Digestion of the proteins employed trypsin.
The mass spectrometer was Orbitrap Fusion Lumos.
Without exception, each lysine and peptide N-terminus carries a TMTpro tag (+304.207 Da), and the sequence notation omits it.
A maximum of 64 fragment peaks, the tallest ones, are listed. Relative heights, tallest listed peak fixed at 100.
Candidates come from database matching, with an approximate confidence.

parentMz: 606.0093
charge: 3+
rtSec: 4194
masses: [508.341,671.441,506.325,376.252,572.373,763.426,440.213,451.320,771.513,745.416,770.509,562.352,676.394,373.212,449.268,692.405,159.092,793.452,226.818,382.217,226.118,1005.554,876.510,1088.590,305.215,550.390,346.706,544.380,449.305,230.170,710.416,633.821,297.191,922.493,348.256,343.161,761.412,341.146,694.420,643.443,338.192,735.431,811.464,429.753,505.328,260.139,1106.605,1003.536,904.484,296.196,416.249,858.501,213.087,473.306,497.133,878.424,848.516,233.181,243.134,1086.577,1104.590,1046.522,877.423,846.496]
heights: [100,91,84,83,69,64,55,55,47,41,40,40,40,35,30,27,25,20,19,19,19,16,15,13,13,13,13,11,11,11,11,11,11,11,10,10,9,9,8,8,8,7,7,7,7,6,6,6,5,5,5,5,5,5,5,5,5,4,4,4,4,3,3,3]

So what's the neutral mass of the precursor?
Taking the proton mass 1.00728 off the m/z and then multiplying by 3 gives 1815.006 Da.

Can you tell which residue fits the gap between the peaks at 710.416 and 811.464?
Observed difference: 101.048. Matching residue: threonine (T). Residue mass: 101.048.

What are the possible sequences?
GSINSLETW[Oxidation]GK
Confidence in the match: probable

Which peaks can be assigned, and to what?
imm(W) (159.09) | whole tag (305.22) | b(2) (449.27) | y(1) (451.32) | y(2) (508.34) | b(3) (562.35) | b(4) (676.39) | y(3)-H2O (692.41) | y(3) (710.42) | a(5) (735.43) | b(5)-H2O (745.42) | b(5) (763.43) | y(4)-H2O (793.45) | y(4) (811.46) | a(6) (848.52) | b(6)-H2O (858.50) | b(6) (876.51) | y(5)-H2O (922.49) | b(7) (1005.55) | b(8)-H2O (1088.59) | b(8) (1106.61)

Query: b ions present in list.
b2, b3, b4, b5, b6, b7 and b8.

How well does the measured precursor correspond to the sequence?
Expected m/z 606.0081; deviation +2.0 ppm.